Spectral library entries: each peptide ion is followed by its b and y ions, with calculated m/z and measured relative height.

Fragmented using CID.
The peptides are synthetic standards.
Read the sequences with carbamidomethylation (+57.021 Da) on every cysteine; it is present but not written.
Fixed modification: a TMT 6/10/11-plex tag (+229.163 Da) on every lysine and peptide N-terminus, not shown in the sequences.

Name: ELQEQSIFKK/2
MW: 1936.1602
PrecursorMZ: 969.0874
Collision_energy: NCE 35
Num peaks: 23
359.213 38 b1
376.276 36 y1
472.297 36 b2
540.863 2 y5++
600.355 42 b3
604.892 14 y6++
669.413 5 y7++
729.398 65 b4
733.534 76 y2
781.453 64 b9++
789.985 100 y9++
857.457 51 b5
880.602 89 y3
944.489 35 b6
993.686 37 y4
1057.573 39 b7
1080.718 60 y5
1204.641 49 b8
1208.777 62 y6
1337.819 57 y7
1465.878 40 y8
1561.899 51 b9
1578.962 40 y9

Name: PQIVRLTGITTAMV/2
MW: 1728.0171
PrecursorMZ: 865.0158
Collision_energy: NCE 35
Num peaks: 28
455.282 2 b2
519.337 2 b7++
522.259 5 y5
547.848 2 b8++
568.366 4 b3
581.337 1 y11++
604.390 6 b9++
635.343 9 y6
637.879 2 y12++
654.914 7 b10++
667.434 3 b4
692.365 1 y7
701.908 4 y13++
705.438 29 b11++
740.956 64 b12++
793.412 6 y8
806.476 100 b13++
823.535 3 b5
936.619 3 b6
1037.667 4 b7
1062.598 2 y10
1094.688 2 b8
1161.666 3 y11
1207.772 8 b9
1274.750 2 y12
1308.820 2 b10
1409.868 1 b11
1480.905 4 b12

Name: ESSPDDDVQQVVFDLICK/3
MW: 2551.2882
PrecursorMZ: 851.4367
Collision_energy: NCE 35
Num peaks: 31
359.213 3 b1
376.276 46 y1
446.245 1 b2
512.789 2 y6++
533.277 4 b3
536.306 100 y2
562.323 5 y7++
630.330 4 b4
649.390 38 y3
675.886 7 y9++
739.916 20 y10++
745.357 10 b5
762.474 14 y4
789.450 7 y11++
846.963 1 y12++
860.383 5 b6
877.501 18 y5
904.477 2 y13++
961.990 3 y14++
975.410 6 b7
1010.517 4 y15++
1024.570 20 y6
1054.033 2 y16++
1074.479 12 b8
1097.549 3 y17++
1123.638 12 y7
1202.537 5 b9
1222.707 3 y8
1330.596 3 b10
1429.664 7 b11
1528.733 6 b12

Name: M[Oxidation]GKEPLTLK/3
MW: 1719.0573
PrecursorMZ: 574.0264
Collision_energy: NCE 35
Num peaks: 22
188.642 1 y1++
245.184 3 y2++
352.249 1 y4++
376.276 28 y1
377.206 10 b1
396.246 3 b3++
400.776 7 y5++
434.227 2 b2
460.767 100 b4++
465.297 2 y6++
489.360 30 y2
509.294 17 b5++
565.836 39 b6++
590.407 29 y3
616.360 6 b7++
643.926 7 y7++
672.437 27 y8++
672.902 29 b8++
703.492 6 y4
800.544 66 y5
920.528 2 b4
929.587 3 y6

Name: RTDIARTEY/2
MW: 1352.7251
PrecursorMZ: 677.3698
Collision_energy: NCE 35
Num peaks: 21
284.640 2 y4++
311.124 2 y2
358.219 2 b4++
386.271 9 b1
393.737 3 b5++
434.214 3 y7++
471.788 23 b6++
484.738 5 y8++
487.319 3 b2
522.312 20 b7++
568.273 11 y4
586.833 99 b8++
602.346 100 b3
639.310 7 y5
715.430 4 b4
752.394 99 y6
786.467 5 b5
867.421 6 y7
942.568 1 b6
968.468 16 y8
1043.616 2 b7

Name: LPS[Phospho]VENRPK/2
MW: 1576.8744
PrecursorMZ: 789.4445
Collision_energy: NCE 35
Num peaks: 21
343.254 72 b1
372.240 4 y4++
376.276 13 y1
440.307 2 b2
473.328 27 y2
486.295 3 y6++
569.795 100 y7++
601.810 42 b8++
607.305 3 b3
618.321 10 y8++
629.430 7 y3
706.374 4 b4
743.473 32 y4
835.416 11 b5
872.515 14 y5
949.459 6 b6
971.584 36 y6
1105.560 23 b7
1138.582 35 y7
1202.613 2 b8
1235.635 33 y8

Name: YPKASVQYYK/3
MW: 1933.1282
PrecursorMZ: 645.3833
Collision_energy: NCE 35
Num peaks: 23
376.276 15 y1
393.234 36 b1
424.276 5 b3++
459.794 11 b4++
503.310 36 b5++
508.784 1 y6++
539.339 55 y2
544.303 5 y7++
552.845 43 b6++
616.874 83 b7++
698.405 27 b8++
702.402 31 y3
722.932 2 y8++
771.458 100 y9++
779.937 7 b9++
830.461 24 y4
918.581 1 b4
929.529 8 y5
1005.613 2 b5
1016.561 7 y6
1087.599 4 y7
1104.682 4 b6
1232.740 1 b7

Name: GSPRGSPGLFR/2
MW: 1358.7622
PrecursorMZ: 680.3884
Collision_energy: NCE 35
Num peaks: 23
287.192 10 b1
322.187 6 y2
374.224 23 b2
386.219 3 b6++
445.254 6 y8++
463.256 6 b8++
471.276 3 b3
492.293 3 y4
493.780 16 y9++
519.798 26 b9++
537.296 3 y10++
589.346 32 y5
593.333 100 b10++
627.378 32 b4
733.399 52 y7
771.431 26 b6
868.484 3 b7
889.500 10 y8
925.505 6 b8
986.553 6 y9
1038.589 16 b9
1073.585 3 y10
1185.658 81 b10

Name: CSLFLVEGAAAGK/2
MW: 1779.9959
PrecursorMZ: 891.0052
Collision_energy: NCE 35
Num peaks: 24
376.276 9 y1
390.201 6 b1
433.297 14 y2
477.233 9 b2
504.334 11 y3
575.371 14 y4
590.317 18 b3
646.409 7 y5
703.430 100 y6
737.385 34 b4
832.473 37 y7
850.469 41 b5
931.541 25 y8
949.538 31 b6
1044.625 20 y9
1078.580 26 b7
1135.602 7 b8
1191.693 18 y10
1206.639 14 b9
1277.676 9 b10
1304.778 5 y11
1348.713 7 b11
1391.810 7 y12
1405.735 3 b12

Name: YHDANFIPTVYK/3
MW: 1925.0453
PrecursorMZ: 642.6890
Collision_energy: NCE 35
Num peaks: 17
376.276 11 y1
415.703 8 b5++
418.758 54 y5++
475.300 26 y6++
489.238 77 b6++
530.292 13 b2
539.339 46 y2
545.780 87 b7++
594.306 3 b8++
694.364 19 b10++
716.357 1 b4
739.455 5 y4
775.896 7 b11++
836.508 100 y5
949.592 2 y6
977.468 4 b6
1090.552 38 b7

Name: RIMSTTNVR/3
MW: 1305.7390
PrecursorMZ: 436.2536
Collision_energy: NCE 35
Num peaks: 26
175.119 21 y1
193.639 7 b1++
245.143 1 y4++
250.181 2 b2++
274.187 4 y2
295.666 3 y5++
315.702 5 b3++
339.182 1 y6++
359.218 10 b4++
386.271 4 b1
388.230 14 y3
404.703 14 y7++
409.741 8 b5++
460.265 9 b6++
461.245 5 y8++
489.278 19 y4
499.355 6 b2
517.287 100 b7++
566.821 46 b8++
590.326 20 y5
630.396 2 b3
677.358 15 y6
717.428 1 b4
808.398 2 y7
921.482 2 y8
1033.566 4 b7